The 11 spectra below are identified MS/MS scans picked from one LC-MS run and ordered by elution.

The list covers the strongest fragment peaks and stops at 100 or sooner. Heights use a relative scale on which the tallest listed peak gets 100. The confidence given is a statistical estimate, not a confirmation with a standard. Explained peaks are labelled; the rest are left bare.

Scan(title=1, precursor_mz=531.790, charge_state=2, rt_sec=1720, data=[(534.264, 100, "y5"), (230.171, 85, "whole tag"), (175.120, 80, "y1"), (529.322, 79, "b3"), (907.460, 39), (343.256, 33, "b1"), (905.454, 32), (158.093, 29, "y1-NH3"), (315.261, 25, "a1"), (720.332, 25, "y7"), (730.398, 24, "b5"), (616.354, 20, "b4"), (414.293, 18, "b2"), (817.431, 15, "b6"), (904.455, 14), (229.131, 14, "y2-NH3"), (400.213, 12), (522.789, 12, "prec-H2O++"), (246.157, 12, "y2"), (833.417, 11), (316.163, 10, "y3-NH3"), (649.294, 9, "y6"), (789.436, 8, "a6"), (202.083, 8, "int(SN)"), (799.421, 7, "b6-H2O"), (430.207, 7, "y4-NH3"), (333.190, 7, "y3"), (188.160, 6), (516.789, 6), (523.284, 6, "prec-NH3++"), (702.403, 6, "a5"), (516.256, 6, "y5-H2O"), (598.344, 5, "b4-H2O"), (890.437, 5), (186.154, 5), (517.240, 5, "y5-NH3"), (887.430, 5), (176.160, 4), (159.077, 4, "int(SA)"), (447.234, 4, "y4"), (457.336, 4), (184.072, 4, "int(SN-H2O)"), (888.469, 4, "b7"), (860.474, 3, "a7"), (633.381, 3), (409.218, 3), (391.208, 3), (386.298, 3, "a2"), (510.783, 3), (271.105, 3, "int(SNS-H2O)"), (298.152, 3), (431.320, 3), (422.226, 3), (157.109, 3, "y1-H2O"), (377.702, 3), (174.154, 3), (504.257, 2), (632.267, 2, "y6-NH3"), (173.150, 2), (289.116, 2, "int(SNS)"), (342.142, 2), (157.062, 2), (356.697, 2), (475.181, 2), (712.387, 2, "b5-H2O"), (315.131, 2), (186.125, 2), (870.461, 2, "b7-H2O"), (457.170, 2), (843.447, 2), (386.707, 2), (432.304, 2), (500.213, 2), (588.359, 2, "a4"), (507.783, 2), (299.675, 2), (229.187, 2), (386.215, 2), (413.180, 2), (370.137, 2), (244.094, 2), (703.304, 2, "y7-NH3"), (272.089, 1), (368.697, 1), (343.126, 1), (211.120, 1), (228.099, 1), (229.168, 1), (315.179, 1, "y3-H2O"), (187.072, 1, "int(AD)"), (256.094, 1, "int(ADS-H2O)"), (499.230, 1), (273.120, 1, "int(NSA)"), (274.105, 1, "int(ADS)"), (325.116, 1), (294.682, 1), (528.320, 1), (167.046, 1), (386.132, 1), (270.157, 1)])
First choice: [TMT6plex]-LADSNSAR
Confidence in the match: 0.99
Mods: a TMT 6/10/11-plex tag on the N-terminus
Formula: C40[13C]4H76N13[15N]O16
Share of listed intensity explained: 76%
Bond coverage: 7 of 7
From protein: Apolipophorins (apolpp, Q9V496)
Taxon: Drosophila melanogaster
Order taken from the database: none

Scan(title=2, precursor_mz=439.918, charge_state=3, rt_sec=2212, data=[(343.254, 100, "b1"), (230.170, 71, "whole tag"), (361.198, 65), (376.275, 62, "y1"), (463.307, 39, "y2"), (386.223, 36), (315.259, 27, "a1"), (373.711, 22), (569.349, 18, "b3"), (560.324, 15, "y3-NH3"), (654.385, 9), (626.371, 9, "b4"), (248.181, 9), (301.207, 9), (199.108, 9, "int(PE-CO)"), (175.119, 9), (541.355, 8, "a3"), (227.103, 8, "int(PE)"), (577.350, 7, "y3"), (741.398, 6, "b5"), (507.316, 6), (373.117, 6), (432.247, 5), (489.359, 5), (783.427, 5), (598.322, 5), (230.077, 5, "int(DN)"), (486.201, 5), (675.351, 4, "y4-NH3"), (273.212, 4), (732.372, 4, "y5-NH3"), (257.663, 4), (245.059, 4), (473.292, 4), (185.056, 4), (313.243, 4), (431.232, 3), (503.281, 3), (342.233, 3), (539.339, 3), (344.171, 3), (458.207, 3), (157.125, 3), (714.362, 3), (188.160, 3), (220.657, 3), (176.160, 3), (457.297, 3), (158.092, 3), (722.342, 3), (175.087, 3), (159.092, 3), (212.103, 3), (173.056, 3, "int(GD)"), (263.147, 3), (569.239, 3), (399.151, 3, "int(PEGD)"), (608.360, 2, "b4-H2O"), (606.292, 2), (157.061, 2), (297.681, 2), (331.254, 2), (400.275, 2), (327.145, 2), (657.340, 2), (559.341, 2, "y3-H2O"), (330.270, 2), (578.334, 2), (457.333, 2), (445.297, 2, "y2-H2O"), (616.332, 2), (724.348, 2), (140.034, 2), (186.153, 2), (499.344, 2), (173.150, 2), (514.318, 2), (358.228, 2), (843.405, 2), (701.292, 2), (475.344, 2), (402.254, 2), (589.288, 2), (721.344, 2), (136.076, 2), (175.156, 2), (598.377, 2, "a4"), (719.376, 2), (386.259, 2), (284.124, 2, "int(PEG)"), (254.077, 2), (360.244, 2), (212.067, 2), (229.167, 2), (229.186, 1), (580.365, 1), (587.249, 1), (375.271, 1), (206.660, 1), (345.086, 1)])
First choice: [TMT6plex]-LPEGDNSK[TMT6plex]
Confidence in the match: 0.99
Mods: a TMT 6/10/11-plex tag on the N-terminus and a TMT 6/10/11-plex tag on K8
Formula: C51[13C]8H98N12[15N]2O19
Share of listed intensity explained: 54%
Bond coverage: 6 of 7
From protein: Bent, isoform F (bt, D1YSG0)
Taxon: Drosophila melanogaster
Order taken from the database: P2-E3

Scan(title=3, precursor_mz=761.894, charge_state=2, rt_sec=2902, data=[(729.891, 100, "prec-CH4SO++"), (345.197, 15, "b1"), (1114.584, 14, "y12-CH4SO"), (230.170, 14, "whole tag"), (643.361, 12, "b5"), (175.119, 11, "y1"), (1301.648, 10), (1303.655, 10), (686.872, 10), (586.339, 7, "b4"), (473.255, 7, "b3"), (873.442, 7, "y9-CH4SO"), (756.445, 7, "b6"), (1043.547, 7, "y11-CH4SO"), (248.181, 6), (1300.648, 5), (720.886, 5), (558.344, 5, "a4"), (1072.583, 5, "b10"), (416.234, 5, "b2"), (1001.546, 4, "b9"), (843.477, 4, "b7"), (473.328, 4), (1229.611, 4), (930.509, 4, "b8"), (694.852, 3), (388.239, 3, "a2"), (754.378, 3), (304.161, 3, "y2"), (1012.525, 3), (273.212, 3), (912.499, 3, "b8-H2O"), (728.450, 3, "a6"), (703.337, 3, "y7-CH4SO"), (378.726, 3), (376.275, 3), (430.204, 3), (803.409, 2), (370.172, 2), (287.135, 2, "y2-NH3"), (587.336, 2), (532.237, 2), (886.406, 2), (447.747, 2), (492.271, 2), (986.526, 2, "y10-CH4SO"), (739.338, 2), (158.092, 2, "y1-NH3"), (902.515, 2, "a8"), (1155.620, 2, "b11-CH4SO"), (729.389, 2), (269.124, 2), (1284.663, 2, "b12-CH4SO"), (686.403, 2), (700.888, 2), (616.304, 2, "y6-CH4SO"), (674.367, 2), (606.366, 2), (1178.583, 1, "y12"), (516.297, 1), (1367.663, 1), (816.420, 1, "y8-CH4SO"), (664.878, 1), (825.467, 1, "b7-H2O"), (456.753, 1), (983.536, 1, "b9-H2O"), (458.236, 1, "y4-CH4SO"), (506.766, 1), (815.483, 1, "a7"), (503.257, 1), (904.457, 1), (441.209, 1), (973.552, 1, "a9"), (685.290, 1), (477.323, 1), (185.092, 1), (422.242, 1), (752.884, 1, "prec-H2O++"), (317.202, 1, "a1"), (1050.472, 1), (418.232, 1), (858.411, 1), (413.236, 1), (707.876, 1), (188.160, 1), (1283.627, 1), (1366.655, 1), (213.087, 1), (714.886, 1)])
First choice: [TMT6plex]-DAGLGLSSAAM[Oxidation]ER
Confidence in the match: 0.99
Mods: a TMT 6/10/11-plex tag on the N-terminus and oxidation on M11
Formula: C59[13C]4H108N17[15N]O23S
Share of listed intensity explained: 67%
Bond coverage: 12 of 12
Order taken from the database: none

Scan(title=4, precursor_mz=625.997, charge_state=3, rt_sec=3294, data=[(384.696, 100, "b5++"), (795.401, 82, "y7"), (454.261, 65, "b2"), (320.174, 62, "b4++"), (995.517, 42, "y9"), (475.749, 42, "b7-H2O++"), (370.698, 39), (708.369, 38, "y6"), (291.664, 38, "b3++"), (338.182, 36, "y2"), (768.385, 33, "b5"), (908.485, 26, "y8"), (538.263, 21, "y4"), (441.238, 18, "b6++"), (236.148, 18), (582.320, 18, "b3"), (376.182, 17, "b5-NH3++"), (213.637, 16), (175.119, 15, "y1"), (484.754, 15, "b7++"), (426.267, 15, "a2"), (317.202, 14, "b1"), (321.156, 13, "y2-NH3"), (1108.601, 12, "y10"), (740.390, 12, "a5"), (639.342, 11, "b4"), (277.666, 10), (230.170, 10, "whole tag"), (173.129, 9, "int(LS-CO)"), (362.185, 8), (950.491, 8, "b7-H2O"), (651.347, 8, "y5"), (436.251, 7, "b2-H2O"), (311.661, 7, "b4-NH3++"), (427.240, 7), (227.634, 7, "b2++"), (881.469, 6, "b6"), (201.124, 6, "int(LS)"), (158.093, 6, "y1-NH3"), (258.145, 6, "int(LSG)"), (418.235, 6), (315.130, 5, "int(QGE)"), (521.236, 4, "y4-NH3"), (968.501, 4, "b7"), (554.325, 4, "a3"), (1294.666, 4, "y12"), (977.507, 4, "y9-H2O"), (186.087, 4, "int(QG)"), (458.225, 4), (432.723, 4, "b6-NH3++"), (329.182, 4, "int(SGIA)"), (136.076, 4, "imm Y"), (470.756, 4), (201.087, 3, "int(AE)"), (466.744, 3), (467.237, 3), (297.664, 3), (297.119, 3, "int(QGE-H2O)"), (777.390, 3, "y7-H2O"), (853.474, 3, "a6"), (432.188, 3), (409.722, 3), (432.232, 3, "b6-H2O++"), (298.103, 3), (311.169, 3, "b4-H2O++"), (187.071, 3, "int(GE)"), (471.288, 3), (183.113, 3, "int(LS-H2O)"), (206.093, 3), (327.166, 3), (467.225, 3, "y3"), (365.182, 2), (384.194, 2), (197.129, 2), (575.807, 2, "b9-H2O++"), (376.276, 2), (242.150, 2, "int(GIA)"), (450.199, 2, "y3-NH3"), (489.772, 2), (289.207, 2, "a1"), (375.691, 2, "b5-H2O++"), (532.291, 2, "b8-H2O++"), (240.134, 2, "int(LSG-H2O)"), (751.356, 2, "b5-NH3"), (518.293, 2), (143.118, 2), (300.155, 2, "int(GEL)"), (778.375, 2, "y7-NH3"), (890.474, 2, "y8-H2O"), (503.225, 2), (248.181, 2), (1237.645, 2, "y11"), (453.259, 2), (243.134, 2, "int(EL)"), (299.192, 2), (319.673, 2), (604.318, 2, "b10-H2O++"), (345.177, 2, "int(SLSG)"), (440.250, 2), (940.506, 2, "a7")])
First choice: [TMT6plex]-SHQGELSLSGIAEYR
Confidence in the match: 0.99
Mods: a TMT 6/10/11-plex tag on the N-terminus
Formula: C78[13C]4H131N22[15N]O27
Share of listed intensity explained: 85%
Bond coverage: 14 of 14
From protein: Protein Obscurin (Obsc, A8DYP0)
Taxon: Drosophila melanogaster
Order taken from the database: none

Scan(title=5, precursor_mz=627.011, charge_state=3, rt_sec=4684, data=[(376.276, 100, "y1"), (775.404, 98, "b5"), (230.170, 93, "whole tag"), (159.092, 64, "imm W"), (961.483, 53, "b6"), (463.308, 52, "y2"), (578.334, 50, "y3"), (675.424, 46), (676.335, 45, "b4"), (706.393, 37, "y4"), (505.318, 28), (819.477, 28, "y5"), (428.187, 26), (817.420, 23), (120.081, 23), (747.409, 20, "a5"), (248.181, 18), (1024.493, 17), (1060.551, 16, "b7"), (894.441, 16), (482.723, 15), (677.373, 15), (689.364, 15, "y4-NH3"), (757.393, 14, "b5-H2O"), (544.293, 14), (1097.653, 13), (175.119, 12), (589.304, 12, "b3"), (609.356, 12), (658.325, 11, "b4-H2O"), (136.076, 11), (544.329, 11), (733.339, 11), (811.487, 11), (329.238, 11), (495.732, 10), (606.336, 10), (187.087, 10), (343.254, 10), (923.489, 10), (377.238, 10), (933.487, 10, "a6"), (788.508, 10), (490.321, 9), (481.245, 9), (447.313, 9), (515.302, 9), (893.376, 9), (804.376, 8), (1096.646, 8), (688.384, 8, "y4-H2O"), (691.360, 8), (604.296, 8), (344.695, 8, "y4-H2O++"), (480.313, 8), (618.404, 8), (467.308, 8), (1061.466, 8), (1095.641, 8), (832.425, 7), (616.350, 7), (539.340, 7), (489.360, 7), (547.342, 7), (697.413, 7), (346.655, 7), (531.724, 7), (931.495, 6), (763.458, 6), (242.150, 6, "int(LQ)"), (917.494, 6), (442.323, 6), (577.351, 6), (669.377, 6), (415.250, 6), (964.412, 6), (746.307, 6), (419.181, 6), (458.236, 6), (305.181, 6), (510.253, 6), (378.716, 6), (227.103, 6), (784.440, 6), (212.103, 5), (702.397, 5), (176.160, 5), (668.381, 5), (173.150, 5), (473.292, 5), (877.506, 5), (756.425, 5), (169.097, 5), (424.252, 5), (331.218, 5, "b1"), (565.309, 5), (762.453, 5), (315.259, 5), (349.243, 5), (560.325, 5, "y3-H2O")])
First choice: [TMT6plex]-TEESVWVLQDSK[TMT6plex]
Confidence in the match: 0.99
Mods: a TMT 6/10/11-plex tag on the N-terminus and a TMT 6/10/11-plex tag on K12
Formula: C78[13C]8H137N17[15N]2O27
Share of listed intensity explained: 50%
Bond coverage: 10 of 11
From protein: Nuclear migration protein nudC (nudC, Q9VVA6)
Taxon: Drosophila melanogaster
Order taken from the database: none

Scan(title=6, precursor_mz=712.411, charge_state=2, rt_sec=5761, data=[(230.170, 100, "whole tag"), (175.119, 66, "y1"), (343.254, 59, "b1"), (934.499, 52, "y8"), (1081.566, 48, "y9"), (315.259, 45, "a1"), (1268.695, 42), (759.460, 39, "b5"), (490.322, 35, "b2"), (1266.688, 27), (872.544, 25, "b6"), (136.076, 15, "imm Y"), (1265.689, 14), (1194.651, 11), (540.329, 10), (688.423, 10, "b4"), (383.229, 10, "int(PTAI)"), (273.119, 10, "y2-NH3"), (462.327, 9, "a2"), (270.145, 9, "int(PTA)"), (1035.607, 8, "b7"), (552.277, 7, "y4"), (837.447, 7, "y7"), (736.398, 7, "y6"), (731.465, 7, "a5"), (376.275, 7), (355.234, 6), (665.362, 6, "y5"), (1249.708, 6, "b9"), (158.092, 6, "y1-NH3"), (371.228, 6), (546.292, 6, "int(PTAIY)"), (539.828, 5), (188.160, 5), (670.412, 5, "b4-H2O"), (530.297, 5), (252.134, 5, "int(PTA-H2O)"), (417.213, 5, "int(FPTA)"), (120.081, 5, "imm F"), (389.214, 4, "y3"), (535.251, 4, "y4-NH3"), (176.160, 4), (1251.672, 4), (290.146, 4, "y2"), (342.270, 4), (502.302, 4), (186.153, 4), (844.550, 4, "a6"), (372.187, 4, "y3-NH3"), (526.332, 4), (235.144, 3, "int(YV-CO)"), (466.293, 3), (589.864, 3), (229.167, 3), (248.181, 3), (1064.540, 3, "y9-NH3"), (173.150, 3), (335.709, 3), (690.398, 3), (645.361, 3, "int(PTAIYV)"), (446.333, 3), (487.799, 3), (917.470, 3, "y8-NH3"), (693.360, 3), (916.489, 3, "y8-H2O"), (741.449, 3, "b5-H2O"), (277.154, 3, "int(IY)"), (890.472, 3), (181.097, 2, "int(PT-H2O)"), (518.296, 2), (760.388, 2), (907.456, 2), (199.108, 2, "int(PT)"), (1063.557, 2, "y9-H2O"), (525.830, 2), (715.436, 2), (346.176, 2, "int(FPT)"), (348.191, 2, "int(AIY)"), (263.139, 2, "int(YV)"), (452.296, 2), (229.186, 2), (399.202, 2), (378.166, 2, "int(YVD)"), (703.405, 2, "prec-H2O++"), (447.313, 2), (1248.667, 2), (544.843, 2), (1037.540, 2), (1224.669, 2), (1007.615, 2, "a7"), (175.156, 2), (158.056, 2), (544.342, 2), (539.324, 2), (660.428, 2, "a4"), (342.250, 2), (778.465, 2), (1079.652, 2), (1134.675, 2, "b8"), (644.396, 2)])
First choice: [TMT6plex]-IFPTAIYVDR
Confidence in the match: 0.99
Mods: a TMT 6/10/11-plex tag on the N-terminus
Formula: C65[13C]4H107N14[15N]O17
Share of listed intensity explained: 74%
Bond coverage: 9 of 9
Order taken from the database: none

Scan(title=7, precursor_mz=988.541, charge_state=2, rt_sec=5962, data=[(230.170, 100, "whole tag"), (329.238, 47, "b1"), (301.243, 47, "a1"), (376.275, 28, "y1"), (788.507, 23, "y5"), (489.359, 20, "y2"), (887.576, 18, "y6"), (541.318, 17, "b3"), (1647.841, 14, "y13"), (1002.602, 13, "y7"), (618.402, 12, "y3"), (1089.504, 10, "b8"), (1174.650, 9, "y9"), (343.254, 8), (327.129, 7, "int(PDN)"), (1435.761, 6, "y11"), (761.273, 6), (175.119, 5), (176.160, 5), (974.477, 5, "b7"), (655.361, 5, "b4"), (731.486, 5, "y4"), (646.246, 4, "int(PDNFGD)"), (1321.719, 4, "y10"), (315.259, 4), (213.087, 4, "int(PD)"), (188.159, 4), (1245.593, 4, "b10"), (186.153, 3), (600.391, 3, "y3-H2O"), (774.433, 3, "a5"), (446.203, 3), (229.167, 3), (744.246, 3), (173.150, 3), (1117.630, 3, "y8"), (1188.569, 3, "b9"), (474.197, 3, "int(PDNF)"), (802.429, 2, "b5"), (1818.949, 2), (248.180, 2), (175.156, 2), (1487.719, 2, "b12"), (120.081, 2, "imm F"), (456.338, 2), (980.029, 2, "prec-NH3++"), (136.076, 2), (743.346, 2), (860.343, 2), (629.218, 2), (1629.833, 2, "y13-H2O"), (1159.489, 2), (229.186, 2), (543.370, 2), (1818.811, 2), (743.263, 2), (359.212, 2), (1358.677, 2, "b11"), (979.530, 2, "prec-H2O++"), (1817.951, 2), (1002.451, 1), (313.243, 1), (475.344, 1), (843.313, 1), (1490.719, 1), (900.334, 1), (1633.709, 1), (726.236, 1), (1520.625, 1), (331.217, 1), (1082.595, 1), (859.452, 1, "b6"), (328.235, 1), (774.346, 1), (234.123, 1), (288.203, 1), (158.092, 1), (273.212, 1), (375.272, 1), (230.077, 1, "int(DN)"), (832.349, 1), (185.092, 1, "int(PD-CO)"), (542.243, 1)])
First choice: [TMT6plex]-VPDNFGDDVGLELK[TMT6plex]
Confidence in the match: 0.99
Mods: a TMT 6/10/11-plex tag on the N-terminus and a TMT 6/10/11-plex tag on K14
Formula: C83[13C]8H144N18[15N]2O28
Share of listed intensity explained: 82%
Bond coverage: 12 of 13
From protein: Regulator of nonsense transcripts 1 homolog (Upf1, Q9VYS3)
Taxon: Drosophila melanogaster
Order taken from the database: P2-D3

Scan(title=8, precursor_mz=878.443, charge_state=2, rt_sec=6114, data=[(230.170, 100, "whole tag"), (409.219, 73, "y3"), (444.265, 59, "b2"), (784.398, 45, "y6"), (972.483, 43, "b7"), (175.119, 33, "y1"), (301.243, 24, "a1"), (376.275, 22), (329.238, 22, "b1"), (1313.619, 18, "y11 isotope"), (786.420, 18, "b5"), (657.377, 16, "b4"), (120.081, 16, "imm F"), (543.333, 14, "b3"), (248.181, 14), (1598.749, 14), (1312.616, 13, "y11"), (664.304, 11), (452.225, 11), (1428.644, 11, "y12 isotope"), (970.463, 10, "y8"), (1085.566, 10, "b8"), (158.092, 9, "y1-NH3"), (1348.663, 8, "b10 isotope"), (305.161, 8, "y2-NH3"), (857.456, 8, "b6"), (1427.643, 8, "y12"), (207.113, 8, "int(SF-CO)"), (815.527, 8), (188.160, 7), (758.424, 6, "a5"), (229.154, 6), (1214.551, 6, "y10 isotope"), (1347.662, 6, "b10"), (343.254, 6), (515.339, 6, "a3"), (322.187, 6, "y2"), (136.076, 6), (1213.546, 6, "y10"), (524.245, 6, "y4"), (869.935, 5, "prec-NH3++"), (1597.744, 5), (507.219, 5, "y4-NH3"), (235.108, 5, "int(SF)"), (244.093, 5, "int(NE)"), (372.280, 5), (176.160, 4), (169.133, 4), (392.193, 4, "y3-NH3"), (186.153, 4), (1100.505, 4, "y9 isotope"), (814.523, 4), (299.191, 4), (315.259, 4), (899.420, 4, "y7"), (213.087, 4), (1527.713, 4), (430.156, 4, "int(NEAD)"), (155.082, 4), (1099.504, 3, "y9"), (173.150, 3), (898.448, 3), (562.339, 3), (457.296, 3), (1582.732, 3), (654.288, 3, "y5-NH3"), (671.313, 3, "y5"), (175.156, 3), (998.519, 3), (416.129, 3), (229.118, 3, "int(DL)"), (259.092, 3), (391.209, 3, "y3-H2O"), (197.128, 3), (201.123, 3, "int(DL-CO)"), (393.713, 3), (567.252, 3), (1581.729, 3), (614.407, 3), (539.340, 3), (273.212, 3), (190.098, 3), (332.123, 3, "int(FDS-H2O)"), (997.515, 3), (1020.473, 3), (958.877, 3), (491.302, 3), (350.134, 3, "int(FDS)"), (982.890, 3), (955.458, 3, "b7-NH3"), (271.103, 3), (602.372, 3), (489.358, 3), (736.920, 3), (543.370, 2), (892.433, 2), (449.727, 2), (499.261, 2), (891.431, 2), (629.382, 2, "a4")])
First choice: [TMT6plex]-VDVNEADLFDSFR
Confidence in the match: 0.99
Mods: a TMT 6/10/11-plex tag on the N-terminus
Formula: C75[13C]4H119N18[15N]O26
Share of listed intensity explained: 74%
Bond coverage: 12 of 12
From protein: RNA cytidine acetyltransferase (l(1)G0020, Q9W3C1)
Taxon: Drosophila melanogaster
Order taken from the database: none

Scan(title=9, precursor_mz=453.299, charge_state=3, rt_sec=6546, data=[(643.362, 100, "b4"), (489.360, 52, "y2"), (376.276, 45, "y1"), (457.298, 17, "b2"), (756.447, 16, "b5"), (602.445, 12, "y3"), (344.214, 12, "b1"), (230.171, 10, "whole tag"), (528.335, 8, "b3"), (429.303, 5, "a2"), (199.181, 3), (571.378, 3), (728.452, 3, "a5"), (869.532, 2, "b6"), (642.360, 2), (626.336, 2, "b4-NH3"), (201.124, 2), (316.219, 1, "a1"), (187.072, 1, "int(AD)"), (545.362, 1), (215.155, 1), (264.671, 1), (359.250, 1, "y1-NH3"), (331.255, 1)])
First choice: [TMT6plex]-NIADILLK[TMT6plex]
Confidence in the match: 0.99
Mods: a TMT 6/10/11-plex tag on the N-terminus and a TMT 6/10/11-plex tag on K8
Formula: C57[13C]8H114N12[15N]2O16
Share of listed intensity explained: 95%
Bond coverage: 7 of 7
From protein: Glycogen phosphorylase (Glyp, Q9XTL9)
Taxon: Drosophila melanogaster
Order taken from the database: none

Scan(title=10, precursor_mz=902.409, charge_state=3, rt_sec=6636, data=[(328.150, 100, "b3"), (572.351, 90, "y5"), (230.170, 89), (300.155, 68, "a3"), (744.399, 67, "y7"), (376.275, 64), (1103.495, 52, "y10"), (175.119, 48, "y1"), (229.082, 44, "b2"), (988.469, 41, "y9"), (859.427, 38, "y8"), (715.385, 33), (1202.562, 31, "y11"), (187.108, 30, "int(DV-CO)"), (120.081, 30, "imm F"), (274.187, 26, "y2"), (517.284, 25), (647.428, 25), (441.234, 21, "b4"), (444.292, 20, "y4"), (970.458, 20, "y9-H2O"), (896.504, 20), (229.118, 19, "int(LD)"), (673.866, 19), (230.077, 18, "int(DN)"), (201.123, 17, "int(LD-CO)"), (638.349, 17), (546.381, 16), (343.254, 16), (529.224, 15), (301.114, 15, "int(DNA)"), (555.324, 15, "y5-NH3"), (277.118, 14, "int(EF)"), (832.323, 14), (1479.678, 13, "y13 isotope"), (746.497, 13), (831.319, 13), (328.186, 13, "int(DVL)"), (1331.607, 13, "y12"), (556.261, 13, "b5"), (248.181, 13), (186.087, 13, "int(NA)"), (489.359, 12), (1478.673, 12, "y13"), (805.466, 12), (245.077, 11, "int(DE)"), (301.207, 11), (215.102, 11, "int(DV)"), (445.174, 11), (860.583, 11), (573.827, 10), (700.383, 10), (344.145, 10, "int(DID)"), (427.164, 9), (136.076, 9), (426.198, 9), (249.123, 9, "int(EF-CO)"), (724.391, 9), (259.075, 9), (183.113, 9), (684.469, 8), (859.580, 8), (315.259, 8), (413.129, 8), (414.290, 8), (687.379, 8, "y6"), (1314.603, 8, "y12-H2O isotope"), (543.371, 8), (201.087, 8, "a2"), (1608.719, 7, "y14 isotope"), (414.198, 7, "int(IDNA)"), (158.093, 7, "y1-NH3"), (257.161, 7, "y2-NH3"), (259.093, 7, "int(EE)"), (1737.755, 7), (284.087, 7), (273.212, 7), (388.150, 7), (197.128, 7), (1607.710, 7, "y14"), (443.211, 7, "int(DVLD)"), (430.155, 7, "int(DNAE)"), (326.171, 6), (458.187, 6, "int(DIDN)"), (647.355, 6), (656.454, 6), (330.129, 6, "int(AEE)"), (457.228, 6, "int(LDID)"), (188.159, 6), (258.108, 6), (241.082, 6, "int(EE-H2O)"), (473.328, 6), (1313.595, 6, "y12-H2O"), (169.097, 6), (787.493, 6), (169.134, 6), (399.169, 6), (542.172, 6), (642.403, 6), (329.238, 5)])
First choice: [Acetyl]-ADVLDIDNAEEFEVDEDGDQGIVR
Confidence in the match: 0.99
Mods: acetylation on the N-terminus
Formula: C113H173N29O48
Share of listed intensity explained: 61%
Bond coverage: 17 of 23
From protein: RNA-binding protein 8A (tsu, Q9V535)
Taxon: Drosophila melanogaster
Order taken from the database: A1-D2, I6-E10, G21-I22

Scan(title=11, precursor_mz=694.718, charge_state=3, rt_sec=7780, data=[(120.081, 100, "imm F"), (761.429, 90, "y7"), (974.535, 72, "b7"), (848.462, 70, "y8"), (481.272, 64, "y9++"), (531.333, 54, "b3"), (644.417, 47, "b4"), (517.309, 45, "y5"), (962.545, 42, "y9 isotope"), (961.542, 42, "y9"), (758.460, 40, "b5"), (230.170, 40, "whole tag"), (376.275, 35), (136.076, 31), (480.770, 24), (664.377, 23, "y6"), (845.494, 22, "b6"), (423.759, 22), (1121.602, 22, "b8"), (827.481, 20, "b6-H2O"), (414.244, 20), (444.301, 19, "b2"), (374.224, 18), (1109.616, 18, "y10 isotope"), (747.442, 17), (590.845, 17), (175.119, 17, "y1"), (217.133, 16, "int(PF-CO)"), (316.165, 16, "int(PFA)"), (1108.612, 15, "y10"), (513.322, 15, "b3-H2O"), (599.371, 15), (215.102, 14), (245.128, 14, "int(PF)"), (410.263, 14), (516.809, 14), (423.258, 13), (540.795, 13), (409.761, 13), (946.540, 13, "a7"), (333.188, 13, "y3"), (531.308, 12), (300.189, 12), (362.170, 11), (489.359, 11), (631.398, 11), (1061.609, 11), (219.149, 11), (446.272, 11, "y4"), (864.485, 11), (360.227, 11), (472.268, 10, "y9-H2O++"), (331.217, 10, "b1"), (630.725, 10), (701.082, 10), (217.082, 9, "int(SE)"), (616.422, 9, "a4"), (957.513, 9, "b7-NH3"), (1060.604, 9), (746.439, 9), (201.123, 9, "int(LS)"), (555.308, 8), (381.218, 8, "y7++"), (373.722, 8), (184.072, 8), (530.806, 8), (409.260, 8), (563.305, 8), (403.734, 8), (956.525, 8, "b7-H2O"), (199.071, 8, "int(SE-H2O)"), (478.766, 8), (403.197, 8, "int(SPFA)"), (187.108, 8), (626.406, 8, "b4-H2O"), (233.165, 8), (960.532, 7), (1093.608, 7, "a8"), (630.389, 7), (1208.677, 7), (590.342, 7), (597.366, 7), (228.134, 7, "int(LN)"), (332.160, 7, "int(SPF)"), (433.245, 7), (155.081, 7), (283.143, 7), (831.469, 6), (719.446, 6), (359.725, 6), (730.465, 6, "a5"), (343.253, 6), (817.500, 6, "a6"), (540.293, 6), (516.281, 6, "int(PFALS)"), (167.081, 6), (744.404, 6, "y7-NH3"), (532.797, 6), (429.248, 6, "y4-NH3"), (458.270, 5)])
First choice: [TMT6plex]-TLSLNSEFLSPFALSAR
Confidence in the match: 0.99
Mods: a TMT 6/10/11-plex tag on the N-terminus
Formula: C92[13C]4H153N22[15N]O28
Share of listed intensity explained: 65%
Bond coverage: 15 of 16
From protein: Protein phosphatase (Dmel\CG12091, Q9W0E2)
Taxon: Drosophila melanogaster
Order taken from the database: S15-A16

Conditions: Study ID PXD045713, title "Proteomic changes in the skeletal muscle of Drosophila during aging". The sample was sourced from Drosophila melanogaster. The study asks how the skeletal muscle proteome of Drosophila changes with age, as part of work on the ubiquitin-conjugating enzyme UBE2D/eff in proteostasis. Thoraces from young (1-week) and old (8-week) male w1118 flies (5 biological replicates each) were TMT-labelled, pooled and fractionated, so every run holds all samples. Sample conditions: run type: fraction series; strain: w1118; material: thorax (skeletal muscle), male; mixed conditions: age 1 week and 8 weeks; fraction: 12. Digestion: trypsin. Spectra were recorded on Orbitrap Fusion using HCD fragmentation.